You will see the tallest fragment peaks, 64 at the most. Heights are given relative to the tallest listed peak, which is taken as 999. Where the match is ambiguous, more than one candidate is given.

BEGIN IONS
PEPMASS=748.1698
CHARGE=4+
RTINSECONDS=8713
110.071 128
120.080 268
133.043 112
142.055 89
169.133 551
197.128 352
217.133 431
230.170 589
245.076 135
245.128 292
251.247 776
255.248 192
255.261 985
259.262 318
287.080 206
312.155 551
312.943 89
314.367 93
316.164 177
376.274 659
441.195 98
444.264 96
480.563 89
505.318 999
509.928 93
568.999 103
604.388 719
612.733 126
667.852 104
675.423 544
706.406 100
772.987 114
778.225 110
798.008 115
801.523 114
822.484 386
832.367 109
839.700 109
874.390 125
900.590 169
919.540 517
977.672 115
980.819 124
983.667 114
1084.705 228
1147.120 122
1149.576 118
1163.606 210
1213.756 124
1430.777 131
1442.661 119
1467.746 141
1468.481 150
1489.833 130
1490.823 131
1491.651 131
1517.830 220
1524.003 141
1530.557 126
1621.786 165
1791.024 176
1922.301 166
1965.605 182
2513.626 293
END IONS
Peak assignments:
ion	m/z
y1	376.274
y2	505.318
y3	604.388
y4	675.423
y5	822.484
y6	919.540
y8	1163.606
b3	801.523
b4	900.590
b6	1084.705
b7	1213.756
b10	1517.830
a10	1489.833
internal-PVD	312.155
internal-PFA	316.164
internal-PVDE	441.195
Imm-F	120.080
Imm-C(cam)	133.043
tag ion	230.170
Peptide: (+229.16)-K(+229.16)DVVIAEC(+57.02)GSLPVDEPFAVEK(+229.16) (confidence 99%)
Formula: C126[13C]12H224N27[15N]3O40S
Theoretical neutral mass: 2988.6450 Da
Mass error: +1.7 ppm
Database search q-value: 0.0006
Observed mass: 2988.650 Da
Residues the ladder does not order: K1-V3, I5-A6, C8-S10, L11-V13, D14-E15

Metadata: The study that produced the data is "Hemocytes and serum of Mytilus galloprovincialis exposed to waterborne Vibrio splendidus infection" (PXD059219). Organism(s): Mytilus galloprovincialis. Sample conditions: run type: fraction series; material: hemocytes; tmt mix: 5 control and 5 Vibrio splendidus infected pools; fraction: high pH fraction 5. Digestion was done with trypsin. MS instrument: LTQ Orbitrap Elite.